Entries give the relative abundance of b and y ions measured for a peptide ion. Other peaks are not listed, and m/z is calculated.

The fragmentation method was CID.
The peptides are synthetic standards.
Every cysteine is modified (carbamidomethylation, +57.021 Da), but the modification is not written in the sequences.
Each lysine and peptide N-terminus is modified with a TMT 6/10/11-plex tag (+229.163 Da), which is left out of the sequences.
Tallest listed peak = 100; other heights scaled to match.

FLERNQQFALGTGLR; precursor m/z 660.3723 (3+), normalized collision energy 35
	'345.224','3' <y3>
	'377.239','15' <b1>
	'388.237','17' <b4²⁺>
	'445.258','14' <b5²⁺>
	'446.272','8' <y4>
	'490.323','18' <b2>
	'503.294','38' <y5>
	'509.288','11' <b6²⁺>
	'545.804','3' <y10²⁺>
	'573.317','24' <b7²⁺>
	'602.825','2' <y11²⁺>
	'616.378','36' <y6>
	'619.365','41' <b3>
	'646.851','32' <b8²⁺>
	'680.876','45' <y12²⁺>
	'682.370','50' <b9²⁺>
	'687.415','39' <y7>
	'738.912','32' <b10²⁺>
	'745.397','11' <y13²⁺>
	'767.422','23' <b11²⁺>
	'775.466','3' <b4>
	'801.939','36' <y14²⁺>
	'817.946','29' <b12²⁺>
	'834.483','41' <y8>
	'846.457','100' <b13²⁺>
	'889.509','12' <b5>
	'902.999','45' <b14²⁺>
	'962.542','12' <y9>
	'1017.568','2' <b6>
	'1090.600','8' <y10>
	'1145.626','2' <b7>
	'1204.643','9' <y11>
	'1363.732','3' <b9>

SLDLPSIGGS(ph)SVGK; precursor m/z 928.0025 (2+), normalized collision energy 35
	'317.202','5' <b1>
	'376.276','91' <y1>
	'430.286','7' <b2>
	'433.297','17' <y2>
	'450.723','1' <y7²⁺>
	'507.265','3' <y8²⁺>
	'532.366','6' <y3>
	'545.313','100' <b3>
	'550.781','4' <y9²⁺>
	'599.308','6' <y10²⁺>
	'619.398','25' <y4>
	'655.850','8' <y11²⁺>
	'658.397','59' <b4>
	'713.363','19' <y12²⁺>
	'755.450','25' <b5>
	'769.905','16' <y13²⁺>
	'786.396','12' <y5>
	'842.482','51' <b6>
	'843.417','50' <y6>
	'900.439','91' <y7>
	'955.566','33' <b7>
	'1012.588','12' <b8>
	'1013.523','17' <y8>
	'1069.609','9' <b9>
	'1100.555','32' <y9>
	'1197.608','37' <y10>
	'1236.607','5' <b10>
	'1310.692','23' <y11>
	'1323.640','3' <b11>
	'1422.708','5' <b12>
	'1425.719','2' <y12>
	'1479.729','13' <b13>
	'1538.803','2' <y13>

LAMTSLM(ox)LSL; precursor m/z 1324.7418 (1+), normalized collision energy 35
	'414.291','8' <b2>
	'545.332','15' <b3>
	'646.380','21' <b4>
	'733.412','29' <b5>
	'846.496','62' <b6>
	'911.458','2' <y8>
	'982.495','3' <y9>
	'993.531','81' <b7>
	'1106.615','100' <b8>
	'1193.647','79' <b9>

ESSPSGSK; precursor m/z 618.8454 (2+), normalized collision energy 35
	'352.711','5' <y5²⁺>
	'359.213','40' <b1>
	'376.276','22' <y1>
	'439.743','3' <y7²⁺>
	'446.245','30' <b2>
	'463.308','13' <y2>
	'520.329','14' <y3>
	'533.277','68' <b3>
	'607.361','16' <y4>
	'704.414','100' <y5>
	'717.362','6' <b5>
	'774.383','12' <b6>
	'791.446','28' <y6>
	'861.415','10' <b7>
	'878.478','61' <y7>

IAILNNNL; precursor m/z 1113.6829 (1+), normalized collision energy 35
	'343.254','20' <b1>
	'414.291','58' <b2>
	'474.231','2' <y4>
	'527.375','92' <b3>
	'587.315','3' <y5>
	'640.460','80' <b4>
	'700.399','2' <y6>
	'754.502','72' <b5>
	'771.436','13' <y7>
	'868.545','61' <b6>
	'982.588','100' <b7>

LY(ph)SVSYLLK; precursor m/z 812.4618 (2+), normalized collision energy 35
	'343.254','7' <b1>
	'376.276','29' <y1>
	'489.360','21' <y2>
	'586.284','6' <b2>
	'602.444','18' <y3>
	'673.316','6' <b3>
	'765.507','15' <y4>
	'772.384','100' <b4>
	'852.539','27' <y5>
	'859.416','2' <b5>
	'951.608','6' <y6>
	'1022.480','5' <b6>
	'1038.640','11' <y7>
	'1135.564','23' <b7>
	'1248.648','21' <b8>
	'1281.669','10' <y8>

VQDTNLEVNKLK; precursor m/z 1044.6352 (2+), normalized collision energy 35
	'329.239','13' <b1>
	'376.276','24' <y1>
	'457.297','15' <b2>
	'489.360','15' <y2>
	'572.324','100' <b3>
	'594.889','1' <y6²⁺>
	'651.431','6' <y7²⁺>
	'673.372','12' <b4>
	'708.453','4' <y8²⁺>
	'758.977','87' <y9²⁺>
	'787.415','32' <b5>
	'800.459','44' <b10²⁺>
	'816.490','5' <y10²⁺>
	'846.618','26' <y3>
	'857.001','48' <b11²⁺>
	'880.520','29' <y11²⁺>
	'900.499','30' <b6>
	'960.661','61' <y4>
	'1029.541','42' <b7>
	'1059.729','58' <y5>
	'1128.610','29' <b8>
	'1188.772','38' <y6>
	'1242.653','18' <b9>
	'1301.856','19' <y7>
	'1415.899','17' <y8>
	'1516.946','90' <y9>
	'1599.911','17' <b10>
	'1631.973','17' <y10>
	'1712.995','23' <b11>
	'1760.032','17' <y11>